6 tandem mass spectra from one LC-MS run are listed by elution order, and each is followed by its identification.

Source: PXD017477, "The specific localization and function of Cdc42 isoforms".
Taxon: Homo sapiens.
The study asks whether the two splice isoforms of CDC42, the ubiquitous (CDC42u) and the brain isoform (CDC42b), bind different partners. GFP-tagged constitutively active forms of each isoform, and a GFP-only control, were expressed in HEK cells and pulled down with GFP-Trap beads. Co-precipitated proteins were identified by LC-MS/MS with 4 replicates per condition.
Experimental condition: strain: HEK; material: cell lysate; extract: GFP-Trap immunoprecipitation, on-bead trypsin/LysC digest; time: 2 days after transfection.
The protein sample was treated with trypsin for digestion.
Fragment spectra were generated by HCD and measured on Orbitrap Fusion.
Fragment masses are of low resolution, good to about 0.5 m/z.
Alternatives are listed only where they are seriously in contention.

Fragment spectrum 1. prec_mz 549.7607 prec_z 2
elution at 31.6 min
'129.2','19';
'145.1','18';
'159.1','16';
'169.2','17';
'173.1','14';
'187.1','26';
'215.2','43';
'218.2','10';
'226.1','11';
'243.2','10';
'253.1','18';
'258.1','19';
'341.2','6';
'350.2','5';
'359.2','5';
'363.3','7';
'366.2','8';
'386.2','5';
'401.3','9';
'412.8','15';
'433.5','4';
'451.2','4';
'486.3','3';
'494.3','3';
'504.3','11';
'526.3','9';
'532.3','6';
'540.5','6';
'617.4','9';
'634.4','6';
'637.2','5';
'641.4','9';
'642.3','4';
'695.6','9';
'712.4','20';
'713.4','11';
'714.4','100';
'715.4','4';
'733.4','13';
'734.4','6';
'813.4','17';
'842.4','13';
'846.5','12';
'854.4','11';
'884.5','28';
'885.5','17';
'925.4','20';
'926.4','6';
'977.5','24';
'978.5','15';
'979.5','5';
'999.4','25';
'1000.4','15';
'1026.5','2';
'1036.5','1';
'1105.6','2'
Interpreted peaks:
129.2,y1-H2O
187.1,a2
215.2,b2
258.1,a3
359.2,a4
363.3,y3
526.3,y4
641.4,y5
642.3,y5 M+1
712.4,y6
713.4,y6 M+1
813.4,y7
884.5,y8
885.5,y8 M+1
999.4,y9
1000.4,y9 M+1
Peptide: VDATADYICK
Match probability: 90%
Observed mass: 1097.507 Da

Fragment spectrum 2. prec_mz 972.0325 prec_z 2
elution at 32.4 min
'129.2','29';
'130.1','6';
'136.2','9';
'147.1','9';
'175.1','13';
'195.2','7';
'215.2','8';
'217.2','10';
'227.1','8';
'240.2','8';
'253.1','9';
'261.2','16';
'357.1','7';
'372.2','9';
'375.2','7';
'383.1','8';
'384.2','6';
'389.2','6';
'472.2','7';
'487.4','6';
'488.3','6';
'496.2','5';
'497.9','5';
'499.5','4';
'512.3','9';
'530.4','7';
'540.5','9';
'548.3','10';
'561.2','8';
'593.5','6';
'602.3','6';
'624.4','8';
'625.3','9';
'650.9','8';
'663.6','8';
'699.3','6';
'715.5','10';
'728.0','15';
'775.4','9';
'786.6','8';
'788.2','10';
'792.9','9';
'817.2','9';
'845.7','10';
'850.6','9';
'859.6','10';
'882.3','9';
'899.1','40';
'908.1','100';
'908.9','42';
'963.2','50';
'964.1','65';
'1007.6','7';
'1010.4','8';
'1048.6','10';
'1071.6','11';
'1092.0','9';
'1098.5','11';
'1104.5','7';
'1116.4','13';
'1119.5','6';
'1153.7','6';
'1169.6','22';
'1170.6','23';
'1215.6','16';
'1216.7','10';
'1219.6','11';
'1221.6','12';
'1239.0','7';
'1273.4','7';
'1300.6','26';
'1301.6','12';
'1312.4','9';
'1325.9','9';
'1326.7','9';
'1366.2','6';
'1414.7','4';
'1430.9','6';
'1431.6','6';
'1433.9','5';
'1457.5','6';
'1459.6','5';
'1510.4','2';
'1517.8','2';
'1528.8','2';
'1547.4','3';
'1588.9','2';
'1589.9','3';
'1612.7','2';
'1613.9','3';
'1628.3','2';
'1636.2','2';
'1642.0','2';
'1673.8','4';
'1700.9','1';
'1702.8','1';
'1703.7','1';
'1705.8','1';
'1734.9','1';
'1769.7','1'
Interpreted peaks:
129.2,y1-H2O
147.1,y1
253.1,b2-NH3
383.1,b3
512.3,b4
530.4,y4
899.1,b16 2+
963.2,parent-H2O 2+
1071.6,y9
1098.5,b10
1215.6,y11
1216.7,y11 M+1
1326.7,y12-H2O
1414.7,y13-NH3
1673.8,y15
Peptide: LRLESEGSPETLTNLRK
Match probability: 99%
PTMs: none | Bond coverage: 8 of 16 | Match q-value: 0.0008 | Observed mass: 1942.050 Da

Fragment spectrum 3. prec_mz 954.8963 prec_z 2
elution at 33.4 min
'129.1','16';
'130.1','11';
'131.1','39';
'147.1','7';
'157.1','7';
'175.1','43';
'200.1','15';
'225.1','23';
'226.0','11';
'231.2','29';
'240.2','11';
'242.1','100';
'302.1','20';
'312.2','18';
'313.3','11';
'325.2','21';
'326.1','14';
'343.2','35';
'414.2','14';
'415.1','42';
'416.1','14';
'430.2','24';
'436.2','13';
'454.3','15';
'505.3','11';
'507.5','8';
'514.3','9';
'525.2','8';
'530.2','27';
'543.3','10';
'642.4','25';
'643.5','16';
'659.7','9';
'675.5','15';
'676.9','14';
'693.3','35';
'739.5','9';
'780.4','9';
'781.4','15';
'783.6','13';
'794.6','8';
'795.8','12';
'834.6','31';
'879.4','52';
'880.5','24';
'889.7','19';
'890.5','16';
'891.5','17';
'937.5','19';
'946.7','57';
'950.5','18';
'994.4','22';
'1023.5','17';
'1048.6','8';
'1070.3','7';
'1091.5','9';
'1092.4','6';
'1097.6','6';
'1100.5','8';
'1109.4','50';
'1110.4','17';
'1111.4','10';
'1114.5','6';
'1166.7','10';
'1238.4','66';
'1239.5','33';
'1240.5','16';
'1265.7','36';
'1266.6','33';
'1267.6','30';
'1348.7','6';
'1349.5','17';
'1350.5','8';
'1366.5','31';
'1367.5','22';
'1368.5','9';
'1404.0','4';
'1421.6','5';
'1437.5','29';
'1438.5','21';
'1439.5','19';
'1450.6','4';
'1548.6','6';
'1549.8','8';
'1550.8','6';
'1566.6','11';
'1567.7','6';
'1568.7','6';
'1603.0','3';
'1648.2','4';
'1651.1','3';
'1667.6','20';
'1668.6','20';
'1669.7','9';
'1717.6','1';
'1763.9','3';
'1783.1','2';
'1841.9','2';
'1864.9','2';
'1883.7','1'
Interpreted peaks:
157.1,y1-H2O
175.1,y1
225.1,b2-NH3
242.1,b2
312.2,y2
325.2,b3-H2O
343.2,b3
415.1,y3
416.1,y3 M+1
454.3,b4-H2O
525.2,b5-H2O
530.2,y4
543.3,b5
693.3,y5
834.6,y13 2+
879.4,y6
880.5,y6 M+1
994.4,y7
1091.5,y8-H2O
1109.4,y8
1110.4,y8 M+1
1238.4,y9
1239.5,y9 M+1
1349.5,y10-NH3
1350.5,y10-NH3 M+1
1366.5,y10
1367.5,y10 M+1
1437.5,y11
1438.5,y11 M+1
1548.6,y12-H2O
1566.6,y12
1567.7,y12 M+1
1667.6,y13
1668.6,y13 M+1
1717.6,b14-NH3
Peptide: LQTEAQEDDWYDCHR
Match probability: 90%
Observed mass: 1907.778 Da

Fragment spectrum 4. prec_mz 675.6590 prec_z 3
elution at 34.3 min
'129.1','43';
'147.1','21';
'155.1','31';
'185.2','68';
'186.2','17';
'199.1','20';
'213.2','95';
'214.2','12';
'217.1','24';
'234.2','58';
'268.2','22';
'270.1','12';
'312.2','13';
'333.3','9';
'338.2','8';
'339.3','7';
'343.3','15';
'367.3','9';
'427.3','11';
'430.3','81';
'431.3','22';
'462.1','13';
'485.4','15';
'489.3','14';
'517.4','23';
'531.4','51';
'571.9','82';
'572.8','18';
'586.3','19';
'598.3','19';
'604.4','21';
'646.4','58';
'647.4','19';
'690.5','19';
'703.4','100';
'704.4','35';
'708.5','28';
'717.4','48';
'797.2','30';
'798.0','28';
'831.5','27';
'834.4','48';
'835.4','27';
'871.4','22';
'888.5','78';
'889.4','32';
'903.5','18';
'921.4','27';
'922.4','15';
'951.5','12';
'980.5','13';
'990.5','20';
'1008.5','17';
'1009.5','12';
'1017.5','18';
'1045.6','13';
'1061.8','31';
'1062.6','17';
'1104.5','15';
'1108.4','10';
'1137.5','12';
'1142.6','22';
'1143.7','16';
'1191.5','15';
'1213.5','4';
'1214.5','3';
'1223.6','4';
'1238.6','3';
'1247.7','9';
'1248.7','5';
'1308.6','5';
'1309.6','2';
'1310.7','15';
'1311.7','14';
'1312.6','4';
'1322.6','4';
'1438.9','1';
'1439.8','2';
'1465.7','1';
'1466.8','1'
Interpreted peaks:
129.1,y1-H2O
147.1,y1
217.1,y2-NH3
234.2,y2
333.3,y3
430.3,y4
431.3,y4 M+1
489.3,a5
517.4,b5
531.4,y5
586.3,b6-H2O
604.4,b6
646.4,y6
647.4,y6 M+1
690.5,b14 2+
703.4,b7
704.4,b7 M+1
717.4,y7
831.5,y8
834.4,b8
835.4,b8 M+1
871.4,y9-NH3
888.5,y9
889.4,y9 M+1
903.5,b9-H2O
921.4,b9
922.4,b9 M+1
990.5,b10-H2O
1008.5,b10
1009.5,b10 M+1
1017.5,y10
1104.5,y11
1137.5,b11
1191.5,y12
1308.6,b13
1309.6,b13 M+1
1322.6,y13
Peptide: KGSMISVMSSEGNADTPVSK
Match probability: 99%
PTMs: none | Bond coverage: 15 of 19 | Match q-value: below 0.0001 | Observed mass: 2023.955 Da

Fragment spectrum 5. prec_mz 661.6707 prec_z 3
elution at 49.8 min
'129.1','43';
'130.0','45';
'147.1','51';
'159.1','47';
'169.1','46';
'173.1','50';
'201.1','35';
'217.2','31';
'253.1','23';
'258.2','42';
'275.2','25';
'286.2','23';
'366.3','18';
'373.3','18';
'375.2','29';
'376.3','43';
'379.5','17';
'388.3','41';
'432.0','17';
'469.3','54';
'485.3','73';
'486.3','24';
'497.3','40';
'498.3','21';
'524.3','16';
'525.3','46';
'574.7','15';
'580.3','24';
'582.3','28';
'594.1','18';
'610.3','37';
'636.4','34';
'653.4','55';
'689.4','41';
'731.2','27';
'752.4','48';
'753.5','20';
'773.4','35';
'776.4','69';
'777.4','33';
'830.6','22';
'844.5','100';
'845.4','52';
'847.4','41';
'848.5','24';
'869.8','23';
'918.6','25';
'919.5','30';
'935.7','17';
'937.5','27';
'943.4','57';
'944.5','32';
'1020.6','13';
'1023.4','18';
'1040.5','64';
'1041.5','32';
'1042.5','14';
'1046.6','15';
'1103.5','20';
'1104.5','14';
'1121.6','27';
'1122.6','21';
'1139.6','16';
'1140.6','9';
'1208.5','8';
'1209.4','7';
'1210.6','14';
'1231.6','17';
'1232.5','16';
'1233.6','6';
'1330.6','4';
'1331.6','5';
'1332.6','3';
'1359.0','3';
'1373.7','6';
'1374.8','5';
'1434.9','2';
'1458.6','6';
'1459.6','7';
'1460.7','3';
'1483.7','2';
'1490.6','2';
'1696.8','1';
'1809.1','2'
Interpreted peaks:
129.1,y1-H2O
147.1,y1
217.2,a2
258.2,y2-NH3
275.2,y2
388.3,y3
469.3,y8 2+
497.3,b4
525.3,y4
580.3,y15 3+
582.3,a5
610.3,b5
636.4,y5-NH3
653.4,y5
752.4,y6
753.5,y6 M+1
773.4,b6
844.5,b7
845.4,b7 M+1
869.8,y15 2+
935.7,y16 2+
937.5,y8
943.4,b8
944.5,b8 M+1
1040.5,y9
1041.5,y9 M+1
1046.6,b9
1103.5,b10
1104.5,b10 M+1
1139.6,y10
1140.6,y10 M+1
1210.6,y11
1231.6,b11
1232.5,b11 M+1
1330.6,b12
1373.7,y12
1374.8,y12 M+1
1458.6,b13
1459.6,b13 M+1
Peptide: LMDHIYAVCGQVQHLQK
Match probability: 90%
Observed mass: 1981.990 Da

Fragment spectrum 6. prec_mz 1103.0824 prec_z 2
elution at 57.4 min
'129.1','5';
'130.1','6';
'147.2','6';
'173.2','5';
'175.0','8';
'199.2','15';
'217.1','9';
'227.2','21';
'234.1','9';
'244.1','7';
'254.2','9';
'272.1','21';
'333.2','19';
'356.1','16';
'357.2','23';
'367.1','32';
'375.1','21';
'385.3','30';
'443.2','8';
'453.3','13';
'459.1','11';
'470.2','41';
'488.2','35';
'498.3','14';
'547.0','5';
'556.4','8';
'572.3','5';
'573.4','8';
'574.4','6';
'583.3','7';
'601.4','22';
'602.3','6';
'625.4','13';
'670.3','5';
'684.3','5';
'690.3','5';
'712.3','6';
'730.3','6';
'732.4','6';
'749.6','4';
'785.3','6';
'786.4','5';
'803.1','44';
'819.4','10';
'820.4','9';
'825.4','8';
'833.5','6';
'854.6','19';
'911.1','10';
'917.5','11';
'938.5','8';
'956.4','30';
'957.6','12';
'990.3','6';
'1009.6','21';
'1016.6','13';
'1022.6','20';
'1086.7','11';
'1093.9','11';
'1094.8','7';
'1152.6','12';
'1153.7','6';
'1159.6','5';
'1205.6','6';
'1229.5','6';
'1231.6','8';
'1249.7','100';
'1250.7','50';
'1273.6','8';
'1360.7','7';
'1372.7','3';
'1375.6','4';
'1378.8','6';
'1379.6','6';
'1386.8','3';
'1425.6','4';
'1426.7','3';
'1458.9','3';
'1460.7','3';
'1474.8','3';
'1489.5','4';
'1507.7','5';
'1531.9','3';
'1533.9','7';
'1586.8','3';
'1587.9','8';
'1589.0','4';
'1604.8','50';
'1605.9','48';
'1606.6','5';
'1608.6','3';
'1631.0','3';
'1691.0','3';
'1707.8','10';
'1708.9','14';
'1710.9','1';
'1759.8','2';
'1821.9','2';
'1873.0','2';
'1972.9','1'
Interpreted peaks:
129.1,y1-H2O
130.1,y1-NH3
147.2,y1
199.2,a2
217.1,y2-NH3
227.2,b2
234.1,y2
333.2,y3
357.2,a4
367.1,b4-H2O
385.3,b4
498.3,b5
556.4,y5-H2O
573.4,a6
574.4,y5
583.3,b6-H2O
601.4,b6
602.3,b6 M+1
625.4,y12 2+
732.4,y7
803.1,y15 2+
819.4,y8
854.6,y16 2+
911.1,y17 2+
938.5,b9-H2O
956.4,b9 or y9
1093.9,parent-H2O 2+
1152.6,y11
1153.7,y11 M+1
1249.7,y12
1250.7,y12 M+1
1360.7,y13-H2O
1378.8,y13
1379.6,y13 M+1
1386.8,b13
1507.7,y14
1586.8,y15-H2O
1587.9,y15-NH3
1589.0,y15-NH3 M+1
1604.8,y15
1605.9,y15 M+1
1707.8,y16
1759.8,b17
1873.0,b18
Peptide: LLSALCPEEPPVHSSAQIVSK
Match probability: 90%
Observed mass: 2204.150 Da